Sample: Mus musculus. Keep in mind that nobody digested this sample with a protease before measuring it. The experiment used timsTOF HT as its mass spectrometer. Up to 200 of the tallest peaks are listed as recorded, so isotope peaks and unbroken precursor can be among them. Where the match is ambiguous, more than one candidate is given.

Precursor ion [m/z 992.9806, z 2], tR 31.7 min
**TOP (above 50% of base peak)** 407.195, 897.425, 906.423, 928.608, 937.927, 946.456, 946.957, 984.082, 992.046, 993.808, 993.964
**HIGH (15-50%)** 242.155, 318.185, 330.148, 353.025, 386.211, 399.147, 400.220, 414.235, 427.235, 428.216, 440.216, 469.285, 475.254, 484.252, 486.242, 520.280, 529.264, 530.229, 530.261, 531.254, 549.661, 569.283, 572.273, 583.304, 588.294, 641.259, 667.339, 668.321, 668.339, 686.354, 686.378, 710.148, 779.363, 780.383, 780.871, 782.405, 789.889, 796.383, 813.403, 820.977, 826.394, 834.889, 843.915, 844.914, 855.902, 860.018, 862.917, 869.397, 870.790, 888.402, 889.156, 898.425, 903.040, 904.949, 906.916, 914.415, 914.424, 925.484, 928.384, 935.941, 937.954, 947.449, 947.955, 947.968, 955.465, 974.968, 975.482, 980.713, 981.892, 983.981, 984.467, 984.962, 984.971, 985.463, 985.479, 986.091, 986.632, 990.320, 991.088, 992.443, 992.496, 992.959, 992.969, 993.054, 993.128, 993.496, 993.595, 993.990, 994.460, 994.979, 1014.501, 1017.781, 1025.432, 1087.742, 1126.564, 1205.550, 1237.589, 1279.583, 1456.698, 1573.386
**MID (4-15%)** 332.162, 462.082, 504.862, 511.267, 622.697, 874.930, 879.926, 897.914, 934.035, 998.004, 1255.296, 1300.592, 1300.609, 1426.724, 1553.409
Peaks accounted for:
mz,ion
407.20,y4
520.28,y5 +I
780.38,y7 +PY
1300.59,y12
1456.70,y14 +GV
779.36,y15(2+) +T
428.22,b4
529.26,b5 +T
914.42,b9
1205.55,b12 +PGH
789.89,b15(2+) +PYI
955.47,b18(2+) +MTV
834.89,y16-NH3(2+)
667.34,b7-H2O
668.32,b7-NH3
780.87,b15-H2O(2+)
897.43,b17-NH3(2+)
946.46,b18-H2O(2+)
400.22,a4
983.98,precursor-H2O(2+)
984.47,precursor-NH3(2+)
414.24,internal AIQT
511.27,internal HPYI
946.96,b18-H2O(2+) isotope
984.96,precursor-NH3(2+) isotope
984.97,precursor-NH3(2+) isotope
985.46,precursor-NH3(2+) 2nd isotope
985.48,precursor-NH3(2+) 2nd isotope
Leading candidate: DAIQTGVDNPGHPYIMTVG
Posterior probability: 90%
Alternative assignments: none
Mods: none; Molecular formula: C86H133N23O29S; Theoretical neutral mass: 1983.9360 Da; Precursor error: +5.3 ppm; Share of listed intensity explained: 24%; Cleavages seen: 8 of 18; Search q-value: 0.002; Protein match: Creatine kinase B-type (Ckb, Q04447); Species: Mus musculus; Precursor neutral mass: 1983.947 Da; Order not shown by the fragments: D1-Q4, G6-V7, D8-N9, P10-H12, P13-Y14, M16-V18